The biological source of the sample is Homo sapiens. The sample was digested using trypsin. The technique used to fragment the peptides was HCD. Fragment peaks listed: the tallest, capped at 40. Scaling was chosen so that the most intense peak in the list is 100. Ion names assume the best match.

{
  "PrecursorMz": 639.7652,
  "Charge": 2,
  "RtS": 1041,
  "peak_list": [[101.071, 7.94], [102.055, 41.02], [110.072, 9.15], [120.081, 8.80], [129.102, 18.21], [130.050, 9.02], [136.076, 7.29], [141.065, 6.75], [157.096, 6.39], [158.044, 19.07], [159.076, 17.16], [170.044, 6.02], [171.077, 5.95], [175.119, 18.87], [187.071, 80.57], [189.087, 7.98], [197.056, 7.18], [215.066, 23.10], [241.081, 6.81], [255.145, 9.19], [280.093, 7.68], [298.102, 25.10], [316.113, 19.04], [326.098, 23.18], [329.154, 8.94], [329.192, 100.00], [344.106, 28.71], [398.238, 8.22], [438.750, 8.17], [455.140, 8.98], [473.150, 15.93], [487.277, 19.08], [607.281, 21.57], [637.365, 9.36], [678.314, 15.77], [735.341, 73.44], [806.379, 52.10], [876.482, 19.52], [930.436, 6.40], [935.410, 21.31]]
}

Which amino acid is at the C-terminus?
Arginine (R)

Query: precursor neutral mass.
Taking the proton mass 1.00728 off the m/z and then multiplying by 2 gives 1277.516 Da.

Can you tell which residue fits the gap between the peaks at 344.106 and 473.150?
The separation is 129.044, consistent with glutamate (E) at residue mass 129.043.

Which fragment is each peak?
175.119 y1+ +R | 329.192 y3+ +GP | 607.281 y5+ +YD | 678.314 y6+ +A | 735.341 y7+ +G | 806.379 y8+ +A | 158.044 b1+ +(ac)-D | 215.066 b2+ +G | 344.106 b3+ +E | 473.150 b4+ +E | 255.145 y2-NH3+ | 197.056 b2-H2O+ | 326.098 b3-H2O+ | 455.140 b4-H2O+ | 130.050 a1+ | 187.071 a2+ | 316.113 a3+ | 102.055 imm. E | 136.076 imm. Y

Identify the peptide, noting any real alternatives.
{"(ac)-DGEEAGAYDGPR": "99%"}

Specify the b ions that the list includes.
b1, b2, b3 and b4.

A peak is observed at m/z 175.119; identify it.
The signal at m/z 175.119 is annotated y1+: the last residue (R), charge 1+.

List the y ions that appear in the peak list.
y1, y3, y5, y6, y7 and y8.